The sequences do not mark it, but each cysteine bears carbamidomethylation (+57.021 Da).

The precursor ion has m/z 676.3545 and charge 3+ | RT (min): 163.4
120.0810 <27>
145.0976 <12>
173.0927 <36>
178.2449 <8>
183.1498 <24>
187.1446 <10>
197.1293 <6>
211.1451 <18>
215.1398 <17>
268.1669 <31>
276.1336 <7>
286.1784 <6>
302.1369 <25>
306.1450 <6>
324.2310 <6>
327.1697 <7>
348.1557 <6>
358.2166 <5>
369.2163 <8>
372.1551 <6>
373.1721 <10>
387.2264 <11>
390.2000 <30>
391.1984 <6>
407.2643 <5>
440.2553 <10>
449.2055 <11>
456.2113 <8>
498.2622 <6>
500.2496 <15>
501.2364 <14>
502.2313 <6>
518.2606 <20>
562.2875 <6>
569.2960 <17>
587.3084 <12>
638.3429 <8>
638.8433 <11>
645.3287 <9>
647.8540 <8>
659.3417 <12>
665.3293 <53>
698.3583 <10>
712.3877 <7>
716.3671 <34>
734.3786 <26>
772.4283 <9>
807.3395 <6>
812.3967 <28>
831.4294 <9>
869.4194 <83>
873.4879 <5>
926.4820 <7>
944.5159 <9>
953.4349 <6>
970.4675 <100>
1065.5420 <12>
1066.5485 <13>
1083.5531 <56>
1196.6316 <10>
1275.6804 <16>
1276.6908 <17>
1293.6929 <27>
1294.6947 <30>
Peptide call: ATITAEFPILTGFFQNEK - very high
PTMs: none
Share of listed intensity explained: 88%
Bond coverage: 13 of 17
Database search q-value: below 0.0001
Observed mass: 2026.042 Da
Explained peaks: 120.0810 imm(F) | 145.0976 a2 | 173.0927 b2 | 183.1498 internal-PI-CO | 187.1446 internal-TI-CO | 197.1293 internal-TI-H2O | 211.1451 internal-PI | 215.1398 internal-TI | 268.1669 b3-H2O | 276.1336 internal-FQ | 286.1784 b3 | 302.1369 internal-TAE | 306.1450 internal-TGF | 324.2310 internal-PIL | 348.1557 internal-AEF | 358.2166 internal-FPI | 369.2163 b4-H2O | 372.1551 internal-QNE | 373.1721 y3-NH3 | 387.2264 b4 | 390.2000 y3 | 440.2553 b5-H2O | 449.2055 internal-TAEF | 500.2496 y4-H2O | 501.2364 y4-NH3 | 518.2606 y4 | 569.2960 b6-H2O | 587.3084 b6 | 638.3429 y11-H2O²⁺ | 638.8433 y11-H2O²⁺ M+1 | 665.3293 y5 | 716.3671 b7-H2O | 734.3786 b7 | 812.3967 y6 | 831.4294 b8 | 869.4194 y7 | 944.5159 b9 | 953.4349 y8-NH3 | 970.4675 y8 | 1065.5420 y9-H2O | 1066.5485 y9-H2O M+1 | 1083.5531 y9 | 1196.6316 y10 | 1275.6804 y11-H2O | 1276.6908 y11-H2O M+1 | 1293.6929 y11 | 1294.6947 y11 M+1

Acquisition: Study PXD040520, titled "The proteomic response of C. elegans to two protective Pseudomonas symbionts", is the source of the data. The biological source of the sample is Caenorhabditis elegans. Recorded for this sample: material: whole body; genotype: wild type; treatment: Pseudomonas lurida MYb11; time: 12 h post L4 (young adult); medium: peptone-free medium plates. Proteins were proteolysed with trypsin. The instrument in this experiment was Orbitrap Fusion Lumos; ions were fragmented by HCD.